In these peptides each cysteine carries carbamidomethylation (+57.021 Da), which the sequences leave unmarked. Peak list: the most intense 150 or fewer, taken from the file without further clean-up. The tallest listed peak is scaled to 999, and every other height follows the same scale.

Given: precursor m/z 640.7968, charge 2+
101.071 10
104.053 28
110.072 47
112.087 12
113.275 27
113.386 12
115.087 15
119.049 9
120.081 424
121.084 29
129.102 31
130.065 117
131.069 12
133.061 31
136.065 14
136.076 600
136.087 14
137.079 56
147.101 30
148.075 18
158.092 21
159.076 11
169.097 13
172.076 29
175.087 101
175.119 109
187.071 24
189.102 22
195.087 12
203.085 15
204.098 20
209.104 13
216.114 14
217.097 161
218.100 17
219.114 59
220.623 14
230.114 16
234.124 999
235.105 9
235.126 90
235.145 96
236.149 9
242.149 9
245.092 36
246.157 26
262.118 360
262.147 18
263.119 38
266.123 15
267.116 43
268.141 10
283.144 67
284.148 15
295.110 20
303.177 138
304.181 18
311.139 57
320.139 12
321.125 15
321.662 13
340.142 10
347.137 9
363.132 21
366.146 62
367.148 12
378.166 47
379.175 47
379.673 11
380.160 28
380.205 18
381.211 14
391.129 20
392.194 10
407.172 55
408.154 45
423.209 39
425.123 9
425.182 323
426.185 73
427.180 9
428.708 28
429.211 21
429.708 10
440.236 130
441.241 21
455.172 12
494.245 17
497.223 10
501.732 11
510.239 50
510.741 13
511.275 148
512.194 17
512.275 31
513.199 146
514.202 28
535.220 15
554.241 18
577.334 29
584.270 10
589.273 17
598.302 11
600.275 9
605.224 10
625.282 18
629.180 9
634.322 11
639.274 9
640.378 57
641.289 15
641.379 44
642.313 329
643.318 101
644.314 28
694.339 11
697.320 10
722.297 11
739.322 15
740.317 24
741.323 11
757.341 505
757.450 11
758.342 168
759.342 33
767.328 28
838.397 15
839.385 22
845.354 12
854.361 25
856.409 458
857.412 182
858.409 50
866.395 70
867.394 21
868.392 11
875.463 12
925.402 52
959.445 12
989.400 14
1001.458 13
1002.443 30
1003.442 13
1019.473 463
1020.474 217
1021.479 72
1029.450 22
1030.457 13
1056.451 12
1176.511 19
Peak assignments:
  104.053 M immonium
  110.072 H immonium
  112.087 R-NH3 immonium
  120.081 F immonium
  121.084 F immonium 13C
  136.076 Y immonium
  137.079 Y immonium 13C
  158.092 y1-NH3
  175.119 y1
  195.087 internal HG
  203.085 internal MA
  209.104 internal AH
  234.124 a2
  235.126 a2 13C
  245.092 b2-NH3
  246.157 y2
  262.118 b2
  263.119 b2 13C
  266.123 internal AHG
  283.144 internal FY-CO
  284.148 internal FY-CO 13C
  303.177 y3
  304.181 y3 13C
  311.139 internal FY
  321.662 y6 2+
  340.142 internal MAH
  378.166 internal YVD
  379.175 y7 2+
  379.673 y7 2+ 13C
  407.172 b3-H2O
  408.154 b3-NH3
  423.209 y4-NH3
  425.182 b3
  426.185 b3 13C
  428.708 y8 2+
  429.211 y8 2+ 13C
  440.236 y4
  441.241 y4 13C
  455.172 internal DMAH
  494.245 y5-NH3
  501.732 y9-NH3 2+
  510.239 y9 2+
  510.741 y9 2+ 13C
  511.275 y5
  512.275 y5 13C
  625.282 y6-NH3
  740.317 y7-NH3
  741.323 y7-NH3 13C
  757.341 y7
  758.342 y7 13C
  759.342 y7 13C2
  838.397 y8-H2O
  839.385 y8-NH3
  856.409 y8
  857.412 y8 13C
  858.409 y8 13C2
  1001.458 y9-H2O
  1002.443 y9-NH3
  1003.442 y9-NH3 13C
  1019.473 y9
  1020.474 y9 13C
  1021.479 y9 13C2
Proposed sequence: NFYVDMAHGAR
Match confidence: 0.99
Molecular formula: C56H81N17O16S; From protein: UspA domain-containing protein (CHLRE_03g211521v5, A0A2K3DZW6); Position in protein: 99-109; Organism: Chlamydomonas reinhardtii; Precursor neutral mass: 1279.579 Da; Order taken from the database: N1-F2

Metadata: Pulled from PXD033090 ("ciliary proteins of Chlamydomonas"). Species sampled: Chlamydomonas reinhardtii. Cilia isolated by pH shock deciliation and sucrose gradient; RIPA lysis, acetone precipitation, reduction/alkylation, trypsin digestion in SDC; nano-LC C18 (EASY-nLC1200) on Q Exactive HF-X, DDA top 20 HCD; label-free quantification. Experimental condition: strain: 21gr (CC-1690, mt+); genotype: wild type; material: cilia. The digesting enzyme was trypsin. The experiment used HCD for fragmentation.